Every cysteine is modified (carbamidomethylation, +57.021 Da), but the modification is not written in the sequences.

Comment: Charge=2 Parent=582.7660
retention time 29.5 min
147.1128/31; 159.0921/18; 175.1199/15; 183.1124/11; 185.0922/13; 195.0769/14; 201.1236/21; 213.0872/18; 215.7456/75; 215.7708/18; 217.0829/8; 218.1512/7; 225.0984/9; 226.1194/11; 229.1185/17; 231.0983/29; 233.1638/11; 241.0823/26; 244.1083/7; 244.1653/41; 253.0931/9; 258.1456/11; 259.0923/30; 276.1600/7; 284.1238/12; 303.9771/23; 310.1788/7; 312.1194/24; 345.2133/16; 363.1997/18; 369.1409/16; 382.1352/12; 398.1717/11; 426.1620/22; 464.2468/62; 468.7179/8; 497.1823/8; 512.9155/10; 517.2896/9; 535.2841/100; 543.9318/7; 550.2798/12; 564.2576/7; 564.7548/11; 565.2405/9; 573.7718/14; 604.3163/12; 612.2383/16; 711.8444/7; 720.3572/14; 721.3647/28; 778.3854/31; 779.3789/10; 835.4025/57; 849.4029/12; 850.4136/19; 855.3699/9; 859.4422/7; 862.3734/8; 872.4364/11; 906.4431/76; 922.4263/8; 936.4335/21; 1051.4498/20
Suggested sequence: EEAGGWATSTR
Assignment confidence: secure
Modifications: none | Elemental formula: C48H73N15O19 | Calculated mass: 1163.5207 Da | Matched intensity: 46% | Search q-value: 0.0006 | Taxon: Bos taurus | Order not fixed by the main ion series: S9-T10
Fragment matches:
147.1128/31 (unassigned); 159.0921/18 (immonium W); 175.1199/15 (y1); 183.1124/11 (unassigned); 185.0922/13 (unassigned); 195.0769/14 (unassigned); 201.1236/21 (unassigned); 213.0872/18 (unassigned); 215.7456/75 (unassigned); 215.7708/18 (unassigned); 217.0829/8 (unassigned); 218.1512/7 (unassigned); 225.0984/9 (unassigned); 226.1194/11 (unassigned); 229.1185/17 (unassigned); 231.0983/29 (a2); 233.1638/11 (unassigned); 241.0823/26 (b2-18); 244.1083/7 (GW internal); 244.1653/41 (unassigned); 253.0931/9 (unassigned); 258.1456/11 (unassigned); 259.0923/30 (b2); 276.1600/7 (unassigned); 284.1238/12 (unassigned); 303.9771/23 (unassigned); 310.1788/7 (unassigned); 312.1194/24 (b3-18); 345.2133/16 (unassigned); 363.1997/18 (y3); 369.1409/16 (b4-18); 382.1352/12 (unassigned); 398.1717/11 (unassigned); 426.1620/22 (b5-18); 464.2468/62 (y4); 468.7179/8 (unassigned); 497.1823/8 (unassigned); 512.9155/10 (unassigned); 517.2896/9 (unassigned); 535.2841/100 (y5); 543.9318/7 (unassigned); 550.2798/12 (unassigned); 564.2576/7 (unassigned); 564.7548/11 (unassigned); 565.2405/9 (unassigned); 573.7718/14 (unassigned); 604.3163/12 (unassigned); 612.2383/16 (b6-18); 711.8444/7 (unassigned); 720.3572/14 (unassigned); 721.3647/28 (y6); 778.3854/31 (y7); 779.3789/10 (unassigned); 835.4025/57 (y8); 849.4029/12 (unassigned); 850.4136/19 (unassigned); 855.3699/9 (unassigned); 859.4422/7 (unassigned); 862.3734/8 (unassigned); 872.4364/11 (unassigned); 906.4431/76 (y9); 922.4263/8 (unassigned); 936.4335/21 (unassigned); 1051.4498/20 (unassigned)

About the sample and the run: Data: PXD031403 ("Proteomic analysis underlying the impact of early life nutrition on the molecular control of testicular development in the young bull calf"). Species: Bos taurus. Enzymatic digestion was performed using trypsin. How were the spectra acquired? On Q Exactive, using HCD.